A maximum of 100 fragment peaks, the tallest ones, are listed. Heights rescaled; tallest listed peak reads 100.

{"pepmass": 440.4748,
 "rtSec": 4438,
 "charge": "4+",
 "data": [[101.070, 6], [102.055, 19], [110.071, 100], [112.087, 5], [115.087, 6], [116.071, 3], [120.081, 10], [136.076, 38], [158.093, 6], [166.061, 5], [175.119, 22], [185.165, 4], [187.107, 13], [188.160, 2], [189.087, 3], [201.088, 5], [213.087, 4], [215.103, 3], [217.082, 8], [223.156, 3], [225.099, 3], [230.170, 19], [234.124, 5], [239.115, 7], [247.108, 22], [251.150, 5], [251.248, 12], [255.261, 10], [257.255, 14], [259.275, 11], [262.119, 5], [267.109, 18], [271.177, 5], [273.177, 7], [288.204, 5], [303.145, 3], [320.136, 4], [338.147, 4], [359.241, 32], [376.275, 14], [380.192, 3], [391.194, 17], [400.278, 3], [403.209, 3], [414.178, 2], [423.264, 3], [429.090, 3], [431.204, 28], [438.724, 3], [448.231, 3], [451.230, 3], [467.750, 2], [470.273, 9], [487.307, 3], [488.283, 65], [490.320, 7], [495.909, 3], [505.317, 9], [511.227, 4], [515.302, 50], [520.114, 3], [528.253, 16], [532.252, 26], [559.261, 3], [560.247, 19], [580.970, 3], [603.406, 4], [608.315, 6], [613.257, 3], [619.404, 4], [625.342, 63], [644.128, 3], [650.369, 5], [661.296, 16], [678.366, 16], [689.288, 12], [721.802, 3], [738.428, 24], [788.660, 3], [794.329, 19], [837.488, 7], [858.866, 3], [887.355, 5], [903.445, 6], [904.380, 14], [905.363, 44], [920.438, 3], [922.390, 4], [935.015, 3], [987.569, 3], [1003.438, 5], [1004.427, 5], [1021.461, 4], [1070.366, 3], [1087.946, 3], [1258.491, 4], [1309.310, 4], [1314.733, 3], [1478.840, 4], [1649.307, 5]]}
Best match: QYREETDVIHEALR
Confidence: almost certain
Next best: none found
Formula: C75H119N23O26; Error: +0.2 ppm; Share of listed intensity explained: 58%; Cleavages seen: 8 of 13; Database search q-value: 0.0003; Observed mass: 1757.870 Da; Residues the ladder does not order: Q1-R3, E4-D7
Explained peaks: 101.070 is a1+, 102.055 is immonium E, 110.071 is immonium H, 112.087 is immonium R-NH3, 136.076 is immonium Y, 158.093 is y1-NH3+, 175.119 is y1+, 187.107 is int. DV-CO, 189.087 is int. TD-CO, 201.088 is int. EA, 215.103 is int. DV, 217.082 is int. TD, 223.156 is int. IH-CO, 239.115 is int. HE-CO, 251.150 is int. IH, 267.109 is int. HE, 271.177 is y2-NH3+, 288.204 is y2+, 320.136 is int. HEA-H2O, 338.147 is int. HEA, 359.241 is y3+, 380.192 is int. IHE, 431.204 is b3-NH3+, 448.231 is b3+, 451.230 is int. IHEA, 470.273 is y4-H2O+, 488.283 is y4+, 559.261 is b4-H2O+, 560.247 is b4-NH3+, 608.315 is y5-NH3+, 625.342 is y5+, 689.288 is b5-NH3+, 738.428 is y6+, 837.488 is y7+, 904.380 is b7-H2O+, 905.363 is b7-NH3+, 922.390 is b7+, 1004.427 is b8-NH3+, 1021.461 is b8+

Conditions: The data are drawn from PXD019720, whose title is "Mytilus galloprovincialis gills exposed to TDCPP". Sample organism: Mytilus galloprovincialis. Recorded for this sample: run type: fraction series; material: gills; mixed conditions: control, solvent control (acetone) and TDCPP 10 µg/L at 7 and 28 days; extract: high pH reversed-phase peptide fraction; fraction: fraction 3. The digesting enzyme was trypsin. The experiment used LTQ Orbitrap Elite as its mass spectrometer.